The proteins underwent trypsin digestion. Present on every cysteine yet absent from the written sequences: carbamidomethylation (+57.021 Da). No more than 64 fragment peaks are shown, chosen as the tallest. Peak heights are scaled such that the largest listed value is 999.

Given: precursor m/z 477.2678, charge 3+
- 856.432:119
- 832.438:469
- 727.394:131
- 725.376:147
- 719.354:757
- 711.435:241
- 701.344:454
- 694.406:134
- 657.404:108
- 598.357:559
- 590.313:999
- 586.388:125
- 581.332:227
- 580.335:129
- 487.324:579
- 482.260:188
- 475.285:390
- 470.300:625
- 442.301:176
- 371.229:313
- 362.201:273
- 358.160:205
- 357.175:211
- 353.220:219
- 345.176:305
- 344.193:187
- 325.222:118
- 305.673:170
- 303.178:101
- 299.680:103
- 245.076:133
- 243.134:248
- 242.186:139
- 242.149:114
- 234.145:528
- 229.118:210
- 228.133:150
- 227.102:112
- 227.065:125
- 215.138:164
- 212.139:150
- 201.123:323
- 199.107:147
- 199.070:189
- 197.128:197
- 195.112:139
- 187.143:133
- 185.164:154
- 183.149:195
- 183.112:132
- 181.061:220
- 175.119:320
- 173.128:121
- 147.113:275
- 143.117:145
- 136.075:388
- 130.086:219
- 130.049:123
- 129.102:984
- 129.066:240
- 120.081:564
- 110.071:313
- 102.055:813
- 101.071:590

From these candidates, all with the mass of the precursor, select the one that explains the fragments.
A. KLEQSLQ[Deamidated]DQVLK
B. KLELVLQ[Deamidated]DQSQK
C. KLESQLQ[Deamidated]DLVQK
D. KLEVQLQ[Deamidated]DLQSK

D, namely KLEVQLQ[Deamidated]DLQSK.

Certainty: 99%
What each peak is: 590.313 -> y(5), 129.102 -> y(1)-H2O, 102.055 -> imm(E), 719.354 -> y(6), 470.300 -> b(4), 101.071 -> imm(Q), 598.357 -> b(5), 234.145 -> y(2), 832.438 -> y(7), 701.344 -> y(6)-H2O, 475.285 -> y(4), 201.123 -> int(EV-CO), 371.229 -> b(3), 345.176 -> y(3)-NH3, 147.113 -> y(1), 362.201 -> y(3), 243.134 -> int(LE), 711.435 -> b(6), 581.332 -> b(5)-NH3, 130.086 -> y(1)-NH3, 353.220 -> b(3)-H2O, 357.175 -> int(EVQ), 229.118 -> int(EV), 358.160 -> int(LQ[Deamidated]D), 344.193 -> y(3)-H2O, 442.301 -> a(4), 215.138 -> int(LE-CO), 228.133 -> int(VQ), 242.186 -> b(2), 694.406 -> b(6)-NH3, 245.076 -> int(Q[Deamidated]D), 242.149 -> int(QL), 299.680 -> b(5)^2+